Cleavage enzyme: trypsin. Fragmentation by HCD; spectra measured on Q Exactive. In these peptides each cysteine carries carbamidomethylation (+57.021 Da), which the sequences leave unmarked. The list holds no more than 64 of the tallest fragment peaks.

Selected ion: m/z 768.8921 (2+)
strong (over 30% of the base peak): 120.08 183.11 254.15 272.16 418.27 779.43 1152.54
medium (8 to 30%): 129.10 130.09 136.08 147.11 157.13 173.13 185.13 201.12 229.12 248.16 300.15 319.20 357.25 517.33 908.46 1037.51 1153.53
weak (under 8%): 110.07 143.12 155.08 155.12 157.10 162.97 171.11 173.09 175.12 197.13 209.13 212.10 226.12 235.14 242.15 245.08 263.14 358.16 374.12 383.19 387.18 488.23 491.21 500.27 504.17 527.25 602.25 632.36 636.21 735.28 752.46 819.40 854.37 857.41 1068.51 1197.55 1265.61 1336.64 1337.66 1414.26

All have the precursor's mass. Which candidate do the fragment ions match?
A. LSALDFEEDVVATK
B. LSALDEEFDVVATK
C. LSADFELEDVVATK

(B)

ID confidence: very high
Marked peaks:
* 254.15 = b3-H2O
* 183.11 = b2-H2O
* 1152.54 = y10
* 120.08 = imm(F)
* 418.27 = y4
* 272.16 = b3
* 779.43 = y7
* 201.12 = b2
* 157.13 = int. AL-CO
* 319.20 = y3
* 1037.51 = y9
* 173.13 = a2
* 129.10 = y1-H2O
* 908.46 = y8
* 185.13 = int. AL
* 300.15 = int. ALD
* 248.16 = y2
* 147.11 = y1
* 130.09 = y1-NH3
* 517.33 = y5
* 229.12 = int. LD
* 632.36 = y6
* 1265.61 = y11
* 387.18 = int. SALD
* 171.11 = int. VA
* 173.09 = int. AT
* 245.08 = int. DE
* 491.21 = int. EFDV
* 500.27 = b5
* 1336.64 = y12
* 358.16 = int. LDE
* 155.08 = int. AT-H2O
* 143.12 = int. VA-CO